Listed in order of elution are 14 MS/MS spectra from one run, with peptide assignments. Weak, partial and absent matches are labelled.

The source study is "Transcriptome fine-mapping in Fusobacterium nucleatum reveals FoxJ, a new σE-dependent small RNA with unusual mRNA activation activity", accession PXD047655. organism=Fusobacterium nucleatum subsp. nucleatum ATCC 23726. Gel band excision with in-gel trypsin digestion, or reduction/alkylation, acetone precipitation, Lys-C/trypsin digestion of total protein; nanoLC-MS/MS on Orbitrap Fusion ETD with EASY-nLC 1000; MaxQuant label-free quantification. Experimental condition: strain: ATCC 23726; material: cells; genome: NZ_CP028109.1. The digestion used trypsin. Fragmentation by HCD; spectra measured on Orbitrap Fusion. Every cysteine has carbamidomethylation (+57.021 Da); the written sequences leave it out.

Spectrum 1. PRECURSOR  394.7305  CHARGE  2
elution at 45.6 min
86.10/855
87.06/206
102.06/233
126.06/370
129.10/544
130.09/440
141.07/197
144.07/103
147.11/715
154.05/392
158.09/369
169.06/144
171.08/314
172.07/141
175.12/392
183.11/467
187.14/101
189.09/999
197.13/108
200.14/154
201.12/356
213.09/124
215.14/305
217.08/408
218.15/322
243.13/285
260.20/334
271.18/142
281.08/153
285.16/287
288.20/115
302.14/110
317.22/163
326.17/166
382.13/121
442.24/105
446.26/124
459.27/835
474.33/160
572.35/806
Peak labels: y1+ +K = 147.11; y2+ +I = 260.20; y4+ +TL = 474.33; y1-H2O+ = 129.10; y1-NH3+ = 130.09; b2-NH3+ = 169.06; a1+ = 87.06; a2+ = 158.09; int. AET = 302.14; immonium L/I = 86.10; immonium E = 102.06
Call: NAETLIK (confidence 98%)
PTMs: none | Bonds covered: 3 of 6 | Source protein: Phosphoenolpyruvate-dependent sugar phosphotransferase system, EIIA 2 (fruA, D5RB98) | Position in protein: 257-263

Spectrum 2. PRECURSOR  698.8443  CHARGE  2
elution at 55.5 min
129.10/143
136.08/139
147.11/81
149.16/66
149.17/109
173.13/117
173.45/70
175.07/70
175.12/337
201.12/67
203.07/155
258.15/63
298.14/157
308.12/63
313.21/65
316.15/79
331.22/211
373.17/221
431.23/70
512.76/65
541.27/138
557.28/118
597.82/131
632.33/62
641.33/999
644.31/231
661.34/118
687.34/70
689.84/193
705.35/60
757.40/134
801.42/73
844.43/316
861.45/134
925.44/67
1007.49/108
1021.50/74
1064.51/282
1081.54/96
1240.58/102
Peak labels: y1+ +R = 175.12; y2+ +R = 331.22; y6+ = 661.34; y8+ +SL = 861.45; y8++ = 431.23; y9++ +Y = 512.76; y10+ +G = 1081.54; y10++ = 541.27; y11++ +L = 597.82; y12++ +S = 641.33; b2+ +DS = 203.07; b3+ +L = 316.15; b4+ +G = 373.17; y2-H2O+ = 313.21; y5-NH3+ = 557.28; y6-NH3+ = 644.31; y7-NH3+ = 757.40; y8-NH3+ = 844.43; y9-NH3+ = 1007.49; y10-NH3+ = 1064.51; y12-H2O++ = 632.33; b3-H2O+ = 298.14; a2+ = 175.07; precursor-H2O++ = 689.84; int. SL-CO = 173.13; int. SL = 201.12; int. SLG = 258.15; int. GYS = 308.12; immonium Y = 136.08
Call: DSLGYSLSGGERR (confidence 99%)
PTMs: none | Bonds covered: 8 of 12 | Source protein: ABC transporter, ATP-binding protein (HMPREF0397_0631, D5RBP6) | Position in protein: 131-143

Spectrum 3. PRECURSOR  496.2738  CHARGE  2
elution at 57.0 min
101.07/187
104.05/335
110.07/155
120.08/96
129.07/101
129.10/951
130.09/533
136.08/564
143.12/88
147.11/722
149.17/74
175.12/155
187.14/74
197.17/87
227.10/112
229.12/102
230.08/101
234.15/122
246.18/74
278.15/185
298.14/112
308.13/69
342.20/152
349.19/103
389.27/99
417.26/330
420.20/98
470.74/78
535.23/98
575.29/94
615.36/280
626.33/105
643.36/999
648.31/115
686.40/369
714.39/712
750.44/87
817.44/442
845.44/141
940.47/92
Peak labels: y1+ +K = 147.11; y2+ +M = 278.15; y3+ +A = 349.19; y5+ +PE = 575.29; b3+ +RFL = 417.26; b5+ +PE = 643.36; b6+ +A = 714.39; b7+ +M = 845.44; y1-H2O+ = 129.10; y1-NH3+ = 130.09; b5-NH3+ = 626.33; a3+ = 389.27; a5+ = 615.36; a6+ = 686.40; a7+ = 817.44; int. PE = 227.10; int. PEA = 298.14; immonium M = 104.05; immonium F = 120.08
Call: RFLPEAMK (confidence 99%)
PTMs: none | Bonds covered: 4 of 7 | Source protein: Peptidase, M48 family (HMPREF0397_1925, D5RFE0) | Position in protein: 256-263

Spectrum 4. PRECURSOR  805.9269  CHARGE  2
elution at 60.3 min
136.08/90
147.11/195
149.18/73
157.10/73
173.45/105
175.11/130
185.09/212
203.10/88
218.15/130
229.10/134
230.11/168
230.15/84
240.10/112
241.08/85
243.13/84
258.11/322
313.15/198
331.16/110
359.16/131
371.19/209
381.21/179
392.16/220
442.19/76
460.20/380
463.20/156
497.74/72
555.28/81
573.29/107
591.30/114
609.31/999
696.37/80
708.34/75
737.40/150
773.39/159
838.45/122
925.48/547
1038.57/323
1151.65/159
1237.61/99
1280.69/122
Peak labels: y1+ +K = 147.11; y2+ +A = 218.15; y3+ +Y = 381.21; y5+ +PM = 609.31; y6+ +K = 737.40; y7+ +T = 838.45; y8+ +S = 925.48; y9+ +I = 1038.57; y10+ +L = 1151.65; y11+ +E = 1280.69; b2+ +TT = 203.10; b3+ +Q = 331.16; b4+ +E = 460.20; b5+ +L = 573.29; y12-NH3++ = 696.37; b2-H2O+ = 185.09; b3-H2O+ = 313.15; b4-H2O+ = 442.19; b5-H2O+ = 555.28; a2+ = 175.11; int. PM = 229.10; int. TQ = 230.11; int. TK = 230.15; int. QE-H2O = 240.10; int. EL = 243.13; int. QE = 258.11; int. TQE = 359.16; int. QEL = 371.19; int. PMY = 392.16; int. PMYA = 463.20; immonium Y = 136.08
Call: TTQELISTKPMYAK (confidence 99%)
PTMs: none | Bonds covered: 11 of 13 | Source protein: Organic solvent tolerance-like N-terminal domain-containing protein (HMPREF0397_0632, D5RBP7) | Position in protein: 118-131

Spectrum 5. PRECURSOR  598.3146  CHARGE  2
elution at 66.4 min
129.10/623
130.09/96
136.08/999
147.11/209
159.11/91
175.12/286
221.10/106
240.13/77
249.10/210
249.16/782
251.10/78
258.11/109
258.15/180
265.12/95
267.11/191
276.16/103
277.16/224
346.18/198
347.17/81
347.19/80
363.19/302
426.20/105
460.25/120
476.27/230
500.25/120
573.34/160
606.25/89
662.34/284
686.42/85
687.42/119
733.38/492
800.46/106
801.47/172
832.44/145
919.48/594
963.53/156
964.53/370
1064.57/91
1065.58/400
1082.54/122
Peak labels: y1+ +K = 147.11; y2+ +E = 276.16; y3+ +S = 363.19; y4+ +L = 476.27; y6+ +GE = 662.34; y7+ +A = 733.38; y8+ +V = 832.44; y9+ +S = 919.48; y10+ +Y = 1082.54; b2+ +IY = 277.16; y1-H2O+ = 129.10; y1-NH3+ = 130.09; y2-H2O+ = 258.15; b3-H2O+ = 346.18; a2+ = 249.16; int. YS = 251.10; int. AGE = 258.11; immonium Y = 136.08
Call: IYSVAGELSEK (confidence 99%)
PTMs: none | Bonds covered: 9 of 10 | Source protein: Mg chelatase-like protein (comM, D5RF98) | Position in protein: 250-260
Likely co-fragmented peptide: KTYNLLIGDR/2 at m/z 596.84, with y1+ = 175.12; y3+ = 347.17; y4+ = 460.25; y5+ = 573.34; y6+ = 686.42; y7+ = 800.46; y8+ = 963.53

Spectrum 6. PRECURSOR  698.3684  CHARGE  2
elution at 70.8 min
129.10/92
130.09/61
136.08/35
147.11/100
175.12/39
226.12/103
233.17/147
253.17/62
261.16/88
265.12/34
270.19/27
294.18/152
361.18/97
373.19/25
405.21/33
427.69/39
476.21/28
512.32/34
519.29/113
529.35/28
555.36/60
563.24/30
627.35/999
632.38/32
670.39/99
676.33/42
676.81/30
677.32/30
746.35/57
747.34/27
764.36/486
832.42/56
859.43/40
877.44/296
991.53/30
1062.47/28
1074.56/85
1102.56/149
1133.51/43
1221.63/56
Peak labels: y1+ +K = 147.11; y2+ +F = 294.18; y4+ +PQ = 519.29; y5+ +I = 632.38; b6+ = 764.36; b7+ +I = 877.44; b9+ +PQ = 1102.56; y1-H2O+ = 129.10; y1-NH3+ = 130.09; y3-NH3+ = 405.21; b6-H2O+ = 746.35; b7-H2O+ = 859.43; a2+ = 265.12; a9+ = 1074.56; int. PQ = 226.12; int. LR = 270.19; int. PQF = 373.19; immonium Y = 136.08
Call: EYLRSDIPQFK (confidence 90%)
PTMs: none | Bonds covered: 4 of 10 | Source protein: Large ribosomal subunit protein bL19 (rplS, Q8RG80) | Position in protein: 12-22

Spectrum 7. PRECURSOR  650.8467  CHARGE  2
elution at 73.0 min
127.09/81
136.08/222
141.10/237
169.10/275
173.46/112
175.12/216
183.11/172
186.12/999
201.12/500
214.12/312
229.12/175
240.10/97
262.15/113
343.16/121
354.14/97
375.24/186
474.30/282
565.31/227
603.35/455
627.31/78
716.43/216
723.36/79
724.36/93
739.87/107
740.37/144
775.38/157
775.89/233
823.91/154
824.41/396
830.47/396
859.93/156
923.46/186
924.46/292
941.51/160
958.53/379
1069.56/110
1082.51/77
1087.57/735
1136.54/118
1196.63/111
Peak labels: y1+ +R = 175.12; y2+ +S = 262.15; y3+ +L = 375.24; y4+ +V = 474.30; y5+ +E = 603.35; y6+ +I = 716.43; y7+ +N = 830.47; y8+ +Q = 958.53; y9+ +E = 1087.57; b2+ +NV = 214.12; b3+ +E = 343.16; y8-NH3+ = 941.51; y9-H2O+ = 1069.56; a2+ = 186.12; int. LS-H2O = 183.11; int. LS = 201.12; int. VE = 229.12
Call: NVEQNIEVLSR (confidence 99%)
PTMs: none | Bonds covered: 9 of 10 | Source protein: Dihydropteroate synthase (folP, D5RF44) | Position in protein: 191-201

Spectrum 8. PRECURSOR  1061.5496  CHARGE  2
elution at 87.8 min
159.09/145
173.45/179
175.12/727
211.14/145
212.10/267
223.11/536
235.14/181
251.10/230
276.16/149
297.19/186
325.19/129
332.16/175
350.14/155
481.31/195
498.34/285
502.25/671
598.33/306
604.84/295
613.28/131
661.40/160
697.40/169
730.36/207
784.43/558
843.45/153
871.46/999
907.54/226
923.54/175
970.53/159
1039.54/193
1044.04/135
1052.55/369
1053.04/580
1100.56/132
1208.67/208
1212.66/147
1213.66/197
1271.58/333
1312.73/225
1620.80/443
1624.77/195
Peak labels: y1+ +R = 175.12; y4+ +PLL = 498.34; y5+ +Y = 661.40; y7+ +YV = 923.54; y9+ +RE = 1208.67; b3+ +PGG = 212.10; b4+ +L = 325.19; b16+ = 1624.77; y4-NH3+ = 481.31; a4+ = 297.19; precursor-H2O++ = 1052.55; precursor-NH3++ = 1053.04
Call: PGGLGTATSGDREYVYPLLR (confidence 90%)
PTMs: none | Bonds covered: 7 of 19

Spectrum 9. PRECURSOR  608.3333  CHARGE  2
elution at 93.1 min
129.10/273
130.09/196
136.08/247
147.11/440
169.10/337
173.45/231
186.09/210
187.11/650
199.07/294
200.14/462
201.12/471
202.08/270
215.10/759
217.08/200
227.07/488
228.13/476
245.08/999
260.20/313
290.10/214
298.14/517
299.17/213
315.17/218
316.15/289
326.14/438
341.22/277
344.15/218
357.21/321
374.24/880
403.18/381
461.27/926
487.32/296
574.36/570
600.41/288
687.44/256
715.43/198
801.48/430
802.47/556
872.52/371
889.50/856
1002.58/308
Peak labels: y1+ +K = 147.11; y2+ +I = 260.20; y3+ +N = 374.24; y4+ +S = 461.27; y5+ +I = 574.36; y6+ +L = 687.44; y7+ +N = 801.48; y8+ +A = 872.52; b2+ +ED = 245.08; b3+ +V = 344.15; y1-H2O+ = 129.10; y1-NH3+ = 130.09; y3-NH3+ = 357.21; b2-H2O+ = 227.07; b3-H2O+ = 326.14; a2+ = 217.08; a3+ = 316.15; int. AN = 186.09; int. NL-CO = 200.14; int. IS = 201.12; int. SN = 202.08; int. NL = 228.13; int. ANL = 299.17; int. ISN = 315.17; int. NLI = 341.22
Call: EDVANLISNIK (confidence 99%)
PTMs: none | Bonds covered: 9 of 10 | Source protein: DUF4367 domain-containing protein (HMPREF0397_0255, D5RAM0) | Position in protein: 162-172
Likely co-fragmented peptide: VDLSSDLINLK/2 at m/z 608.84, with b2+ = 215.10; y4+ = 487.32; y5+ = 600.41; y6+ = 715.43; y7+ = 802.47; y8+ = 889.50; y9+ = 1002.58

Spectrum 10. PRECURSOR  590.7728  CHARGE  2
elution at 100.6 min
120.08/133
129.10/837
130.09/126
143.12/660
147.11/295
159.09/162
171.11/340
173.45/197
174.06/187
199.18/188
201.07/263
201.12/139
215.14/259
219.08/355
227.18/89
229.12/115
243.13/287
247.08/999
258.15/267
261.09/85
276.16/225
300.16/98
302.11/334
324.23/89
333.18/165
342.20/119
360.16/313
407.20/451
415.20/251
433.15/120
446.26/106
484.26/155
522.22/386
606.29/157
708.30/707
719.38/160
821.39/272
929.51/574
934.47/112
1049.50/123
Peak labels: y1+ +K = 147.11; y2+ +E = 276.16; y3+ +M = 407.20; y4+ +D = 522.22; y5+ +W = 708.30; y6+ +I = 821.39; y7+ +L = 934.47; y8+ +D = 1049.50; b2+ +MD = 247.08; b3+ +L = 360.16; y1-H2O+ = 129.10; y1-NH3+ = 130.09; y2-H2O+ = 258.15; a2+ = 219.08; int. LI-CO = 199.18; int. DL-CO = 201.12; int. LI = 227.18; int. DL = 229.12; int. ME = 261.09; int. WD = 302.11; int. DLI = 342.20; int. IWD = 415.20; int. WDM = 433.15; immonium W = 159.09
Call: MDLIWDMEK (confidence 99%)
PTMs: none | Bonds covered: 8 of 8 | Source protein: GTPase Obg (obg, Q8RHS8) | Position in protein: 284-292
Likely co-fragmented peptide: AVLEIGMKPILCIGEK/3 at m/z 591.00, with b2+ = 171.11; y3+ = 333.18; y4+ = 446.26; y5+ = 606.29; y6+ = 719.38; y8+ = 929.51

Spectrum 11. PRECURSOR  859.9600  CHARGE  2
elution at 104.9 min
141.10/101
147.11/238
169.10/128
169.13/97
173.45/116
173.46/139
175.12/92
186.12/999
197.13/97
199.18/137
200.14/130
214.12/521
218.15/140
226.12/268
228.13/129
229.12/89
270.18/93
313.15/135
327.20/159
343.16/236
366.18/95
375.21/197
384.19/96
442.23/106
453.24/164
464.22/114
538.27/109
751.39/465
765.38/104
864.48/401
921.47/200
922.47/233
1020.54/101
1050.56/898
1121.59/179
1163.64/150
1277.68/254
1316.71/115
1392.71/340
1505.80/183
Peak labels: y1+ +K = 147.11; y3+ +PM = 375.21; y4+ +Y = 538.27; y6+ +GR = 751.39; y7+ +L = 864.48; y8+ +W = 1050.56; y9+ +I = 1163.64; y10+ +N = 1277.68; y11+ +D = 1392.71; y12+ +L = 1505.80; b2+ +NV = 214.12; b3+ +L = 327.20; b4+ +D = 442.23; a2+ = 186.12; int. NI-CO = 200.14; int. NI = 228.13; int. LD = 229.12; int. LDN = 343.16
Call: NVLDNIWLGRYPMK (confidence 99%)
PTMs: none | Bonds covered: 10 of 13 | Source protein: Galactose/methyl galactoside import ATP-binding protein MglA (mglA, Q8REE1) | Position in protein: 98-111

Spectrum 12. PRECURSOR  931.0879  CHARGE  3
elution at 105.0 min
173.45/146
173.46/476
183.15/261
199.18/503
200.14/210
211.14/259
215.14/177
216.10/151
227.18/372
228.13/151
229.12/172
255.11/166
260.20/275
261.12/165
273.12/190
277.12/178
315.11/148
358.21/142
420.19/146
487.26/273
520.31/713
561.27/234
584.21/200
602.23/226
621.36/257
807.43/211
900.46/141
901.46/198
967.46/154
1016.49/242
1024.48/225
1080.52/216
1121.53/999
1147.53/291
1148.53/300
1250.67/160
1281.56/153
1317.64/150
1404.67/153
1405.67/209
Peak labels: y2+ +LK = 260.20; y4+ +PY = 520.31; y5+ +T = 621.36; y7+ +GE = 807.43; y8+ +C = 967.46; y9+ +G = 1024.48; y10++ +P = 561.27; y11+ +C = 1281.56; b3+ +GSQ = 273.12; b4+ +F = 420.19; b10+ = 1121.53; b3-H2O+ = 255.11; int. CPG = 315.11; int. PLF = 358.21; int. PLFE = 487.26; int. PGCGET = 602.23
Call: GSQFSQPLFEFNGACPGCGETPYLK (confidence 90%)
PTMs: only the fixed ones | Bonds covered: 11 of 24 | Source protein: Pyruvate synthase (nifJ, D5RDA3) | Position in protein: 812-836

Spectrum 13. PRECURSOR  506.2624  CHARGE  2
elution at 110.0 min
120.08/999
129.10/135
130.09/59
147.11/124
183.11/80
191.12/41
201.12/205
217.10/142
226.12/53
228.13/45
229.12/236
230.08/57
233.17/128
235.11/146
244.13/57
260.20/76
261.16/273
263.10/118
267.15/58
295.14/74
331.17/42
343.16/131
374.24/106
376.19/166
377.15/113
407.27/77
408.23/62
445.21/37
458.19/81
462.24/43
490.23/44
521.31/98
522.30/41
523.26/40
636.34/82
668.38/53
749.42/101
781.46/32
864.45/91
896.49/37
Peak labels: y1+ +K = 147.11; y2+ +L = 260.20; y3+ +F = 407.27; y4+ +D = 522.30; y5+ +N = 636.34; y6+ +L = 749.42; y7+ +D = 864.45; b2+ +FD = 263.10; b3+ +L = 376.19; b4+ +N = 490.23; y1-H2O+ = 129.10; y1-NH3+ = 130.09; a2+ = 235.11; a4+ = 462.24; int. LN = 228.13; int. ND = 230.08; int. DLN = 343.16; int. NDF = 377.15; int. DLND = 458.19; immonium F = 120.08
Call: FDLNDFLK (confidence 99%)
PTMs: none | Bonds covered: 7 of 7 | Source protein: Signal recognition particle protein (ffh, D5RDD1) | Position in protein: 327-334
Likely co-fragmented peptide: IDLFFLNK/2 at m/z 505.29, with b2+ = 229.12; y2+ = 261.16; y3+ = 374.24; y4+ = 521.31; y5+ = 668.38; y6+ = 781.46; y7+ = 896.49

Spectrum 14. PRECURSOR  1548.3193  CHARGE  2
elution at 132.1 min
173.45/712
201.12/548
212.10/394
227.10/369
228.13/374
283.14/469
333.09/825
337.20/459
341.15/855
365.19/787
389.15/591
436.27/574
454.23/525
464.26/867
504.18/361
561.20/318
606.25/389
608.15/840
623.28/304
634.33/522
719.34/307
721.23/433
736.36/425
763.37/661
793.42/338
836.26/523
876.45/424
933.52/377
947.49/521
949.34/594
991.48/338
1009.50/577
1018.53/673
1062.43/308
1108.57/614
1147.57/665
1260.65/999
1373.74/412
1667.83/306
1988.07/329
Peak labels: y18+ = 1988.07; b3+ +GVA = 228.13; b4+ +H = 365.19; b5+ +V = 464.26; b8+ +SLE = 793.42; b10+ +SE = 1009.50; b11+ +V = 1108.57; b10-H2O+ = 991.48; a4+ = 337.20; a5+ = 436.27
Call: GVAHVSLESEVPVIFGVLTTNSIEEAIER (confidence 60%) or something unlisted (confidence 40%)